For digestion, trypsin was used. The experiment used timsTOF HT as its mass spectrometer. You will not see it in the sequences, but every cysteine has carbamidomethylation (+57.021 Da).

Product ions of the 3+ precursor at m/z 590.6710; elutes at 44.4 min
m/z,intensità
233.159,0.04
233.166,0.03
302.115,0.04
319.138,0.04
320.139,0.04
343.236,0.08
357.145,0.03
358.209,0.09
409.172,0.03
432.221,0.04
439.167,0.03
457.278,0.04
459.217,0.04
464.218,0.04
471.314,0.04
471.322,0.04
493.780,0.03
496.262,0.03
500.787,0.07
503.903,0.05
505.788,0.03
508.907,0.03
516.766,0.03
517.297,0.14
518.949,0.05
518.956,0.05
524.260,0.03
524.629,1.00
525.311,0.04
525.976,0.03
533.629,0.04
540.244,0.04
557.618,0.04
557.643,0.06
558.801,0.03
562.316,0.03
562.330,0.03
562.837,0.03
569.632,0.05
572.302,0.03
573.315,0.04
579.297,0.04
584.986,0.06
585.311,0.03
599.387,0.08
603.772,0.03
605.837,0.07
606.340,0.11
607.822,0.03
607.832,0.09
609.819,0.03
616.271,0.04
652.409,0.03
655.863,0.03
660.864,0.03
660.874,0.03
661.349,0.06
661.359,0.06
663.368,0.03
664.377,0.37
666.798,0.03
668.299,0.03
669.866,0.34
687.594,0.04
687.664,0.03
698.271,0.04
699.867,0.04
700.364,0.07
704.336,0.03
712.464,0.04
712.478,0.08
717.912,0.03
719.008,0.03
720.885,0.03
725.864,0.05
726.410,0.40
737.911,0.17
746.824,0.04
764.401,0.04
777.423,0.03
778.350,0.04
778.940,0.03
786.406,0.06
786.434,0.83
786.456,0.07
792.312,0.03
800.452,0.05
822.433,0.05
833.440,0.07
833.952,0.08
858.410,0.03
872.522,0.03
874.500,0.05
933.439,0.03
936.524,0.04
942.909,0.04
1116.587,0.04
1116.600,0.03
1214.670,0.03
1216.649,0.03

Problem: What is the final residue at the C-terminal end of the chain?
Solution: That is lysine (K).

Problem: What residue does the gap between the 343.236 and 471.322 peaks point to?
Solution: They sit 128.086 apart, and that matches lysine (K) (residue mass 128.095).

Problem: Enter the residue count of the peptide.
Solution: A total of 15 residues.

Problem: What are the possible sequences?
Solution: VVPFIVDQCIQKPVK
Assignment confidence: confident

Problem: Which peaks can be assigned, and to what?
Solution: 343.236 [y3], 471.322 [y4], 500.787 [y8 2+], 524.629 [y13 3+], 584.986 [prec-NH3 3+], 599.387 [y5], 607.832 [y10 2+], 655.863 [y11-NH3 2+], 664.377 [y11 2+], 712.478 [y6], 737.911 [y12 2+], 777.423 [y13-H2O 2+], 786.434 [y13 2+], 1214.670 [y10]